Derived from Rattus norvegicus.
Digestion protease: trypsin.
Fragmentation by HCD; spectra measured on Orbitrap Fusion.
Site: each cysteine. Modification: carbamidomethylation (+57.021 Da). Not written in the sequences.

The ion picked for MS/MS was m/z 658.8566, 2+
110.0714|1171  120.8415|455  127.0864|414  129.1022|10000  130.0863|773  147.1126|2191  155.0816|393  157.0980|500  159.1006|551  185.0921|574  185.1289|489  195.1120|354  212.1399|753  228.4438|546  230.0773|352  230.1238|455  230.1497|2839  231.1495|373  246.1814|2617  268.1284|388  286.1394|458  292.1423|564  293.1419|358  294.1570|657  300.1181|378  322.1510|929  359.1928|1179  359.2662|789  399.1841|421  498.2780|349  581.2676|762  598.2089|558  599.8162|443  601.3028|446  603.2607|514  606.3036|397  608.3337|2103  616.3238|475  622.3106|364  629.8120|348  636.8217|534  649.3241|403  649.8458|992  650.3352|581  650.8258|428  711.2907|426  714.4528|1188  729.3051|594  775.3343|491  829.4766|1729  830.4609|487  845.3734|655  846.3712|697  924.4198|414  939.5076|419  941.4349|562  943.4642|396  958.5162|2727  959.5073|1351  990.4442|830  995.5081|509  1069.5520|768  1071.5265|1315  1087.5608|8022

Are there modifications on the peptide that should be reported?
The answer is no.

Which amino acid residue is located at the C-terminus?
That is lysine (K).

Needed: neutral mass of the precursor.
1315.699 Da, which is the difference m/z − 1.00728 multiplied by 2.

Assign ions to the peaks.
147.1126 (y(1)); 246.1814 (y(2)); 359.2662 (y(3)); 714.4528 (y(6)); 829.4766 (y(7)); 958.5162 (y(8)); 1087.5608 (y(9)); 608.3337 (y(10)(2+)); 230.1497 (b(2)); 359.1928 (b(3)); 603.2607 (b(5)); 1071.5265 (b(9)); 129.1022 (y(1)-H2O); 130.0863 (y(1)-NH3); 1069.5520 (y(9)-H2O); 599.8162 (y(10)-NH3(2+)); 212.1399 (b(2)-H2O); 649.8458 (parent-H2O(2+)); 230.0773 (int. DN)

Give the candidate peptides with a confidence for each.
1) TKEEDNQLIVK (99%)